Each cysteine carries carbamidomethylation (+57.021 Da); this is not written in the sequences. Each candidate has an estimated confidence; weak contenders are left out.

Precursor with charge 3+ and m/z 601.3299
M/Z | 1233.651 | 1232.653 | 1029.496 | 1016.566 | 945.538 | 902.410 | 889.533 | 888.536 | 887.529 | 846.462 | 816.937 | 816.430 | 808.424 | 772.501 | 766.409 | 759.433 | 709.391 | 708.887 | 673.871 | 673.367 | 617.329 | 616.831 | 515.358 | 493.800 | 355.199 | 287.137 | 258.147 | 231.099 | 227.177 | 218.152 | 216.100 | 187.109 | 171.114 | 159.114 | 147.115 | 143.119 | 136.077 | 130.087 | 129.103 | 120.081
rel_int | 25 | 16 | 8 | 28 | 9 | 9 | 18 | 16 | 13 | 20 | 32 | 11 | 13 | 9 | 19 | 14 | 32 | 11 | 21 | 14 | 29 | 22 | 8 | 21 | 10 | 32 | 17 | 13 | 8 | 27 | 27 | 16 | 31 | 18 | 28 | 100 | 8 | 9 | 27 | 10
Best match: GITNALSEEDKEALIAK
ID confidence: 99%
Modifications: none; Chemical formula: C77H132N20O29; Monoisotopic mass: 1800.9469 Da; Matched intensity: 61%; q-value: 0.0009; From protein: Bifunctional glutamate/proline--tRNA ligase (EPRS1, P07814); Observed mass: 1800.968 Da; Peptide ends: one end was not made by the enzyme
Peak identities: 147.12 = y1+; 218.15 = y2+; 515.36 = y5+; 772.50 = y7+; 887.53 = y8+; 1016.57 = y9+; 1232.65 = y11+; 616.83 = y11++; 673.37 = y12++; 708.89 = y13++; 816.43 = y15++; 171.11 = b2+; 129.10 = y1-H2O+; 130.09 = y1-NH3+; 143.12 = a2+; 216.10 = internal TN; 227.18 = internal LI; 258.15 = internal KE; 287.14 = internal TNA; 617.33 = y11++ isotope; 673.87 = y12++ isotope

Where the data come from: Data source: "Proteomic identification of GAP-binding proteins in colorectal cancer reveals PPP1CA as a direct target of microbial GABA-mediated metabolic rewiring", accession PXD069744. Sample source (organism): Homo sapiens. RKO lysates incubated with GAP or DMSO (DARTS), SDS-PAGE, in-gel reduction, alkylation and trypsin digestion; nanoLC C18 30-min gradient, data-dependent MS/MS on Orbitrap, label-free. Experimental condition: strain: RKO; material: cell lysate; health: colorectal cancer; treatment: glyceraldehyde 3-phosphate. The digestion used trypsin. Instrument: Orbitrap Fusion Lumos (fragmentation by HCD).